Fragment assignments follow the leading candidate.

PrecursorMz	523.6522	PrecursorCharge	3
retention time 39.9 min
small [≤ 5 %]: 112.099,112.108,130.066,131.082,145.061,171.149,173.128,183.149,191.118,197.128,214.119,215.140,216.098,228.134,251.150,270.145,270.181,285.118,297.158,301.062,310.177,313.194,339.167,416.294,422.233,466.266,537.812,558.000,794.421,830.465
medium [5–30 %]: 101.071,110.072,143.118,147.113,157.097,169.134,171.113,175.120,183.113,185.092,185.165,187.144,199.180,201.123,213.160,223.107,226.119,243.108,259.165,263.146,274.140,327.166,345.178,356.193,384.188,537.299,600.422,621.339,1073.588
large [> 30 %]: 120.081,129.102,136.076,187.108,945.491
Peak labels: 175.120 y1, 416.294 y3, 600.422 y5, 830.465 y7, 945.491 y8, 1073.588 y9, 537.299 y9 2+, 171.113 b2, 270.181 b3, 143.118 a2
Top hit: AVVILKDDDALLKR
Match confidence: 0.99
Monoisotopic mass: 1567.9297 Da; Intensity explained: 20%; Order not shown by the fragments: A1-V2, A10-L11, L12-K13

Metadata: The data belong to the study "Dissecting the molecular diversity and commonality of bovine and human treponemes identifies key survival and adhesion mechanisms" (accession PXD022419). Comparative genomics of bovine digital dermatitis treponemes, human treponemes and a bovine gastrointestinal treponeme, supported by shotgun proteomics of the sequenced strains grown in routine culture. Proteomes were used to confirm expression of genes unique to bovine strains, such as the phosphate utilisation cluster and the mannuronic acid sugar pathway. Sample details: organism: Treponema pedis; material: cell pellet. The digesting enzyme was trypsin. These spectra were measured on Q Exactive.